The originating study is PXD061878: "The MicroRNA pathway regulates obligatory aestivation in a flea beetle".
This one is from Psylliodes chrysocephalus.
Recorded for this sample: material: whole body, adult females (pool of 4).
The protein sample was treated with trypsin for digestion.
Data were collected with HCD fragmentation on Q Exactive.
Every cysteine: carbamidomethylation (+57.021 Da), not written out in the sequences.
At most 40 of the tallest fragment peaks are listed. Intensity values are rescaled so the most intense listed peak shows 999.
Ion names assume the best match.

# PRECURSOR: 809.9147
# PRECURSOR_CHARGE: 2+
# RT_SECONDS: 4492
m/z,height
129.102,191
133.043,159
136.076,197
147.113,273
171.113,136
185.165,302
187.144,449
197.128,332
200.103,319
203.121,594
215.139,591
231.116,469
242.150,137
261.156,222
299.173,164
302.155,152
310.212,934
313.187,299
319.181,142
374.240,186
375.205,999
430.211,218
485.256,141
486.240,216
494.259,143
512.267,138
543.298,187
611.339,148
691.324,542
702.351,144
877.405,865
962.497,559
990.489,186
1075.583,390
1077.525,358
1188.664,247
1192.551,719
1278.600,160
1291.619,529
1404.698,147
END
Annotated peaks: y1-H2O = 129.102, y1 = 147.113, a2 = 187.144, b2-H2O = 197.128, b2 = 215.139, b3-H2O = 310.212, y3 = 375.205, y4-H2O = 485.256, y4-NH3 = 486.240, b6-H2O = 611.339, y6 = 691.324, y7 = 877.405, y8 = 990.489, y9 = 1077.525, y10 = 1192.551, y11 = 1291.619, y12 = 1404.698
Likeliest peptide: LTIVDSIWGMQPMK
Probability: 90%
Chemical formula: C73H119N17O20S2 | Mass error: -6.8 ppm | Explained intensity: 57% | Bonds covered: 9 of 13 | Protein: Asparagine synthetase [glutamine-hydrolyzing] (PSYICH_LOCUS772, A0A9P0CJG6) | Measured neutral mass: 1617.815 Da | Residues whose order the peaks leave open: L1-T2, G9-Q11, P12-M13
Probably co-isolated: MVAQLISCLDILNK (2+, m/z 809.44): b2 = 231.116, y2 = 261.156, b3 = 302.155, y3 = 374.240, b4 = 430.211, b5 = 543.298, y8 = 962.497, y9 = 1075.583, y10 = 1188.664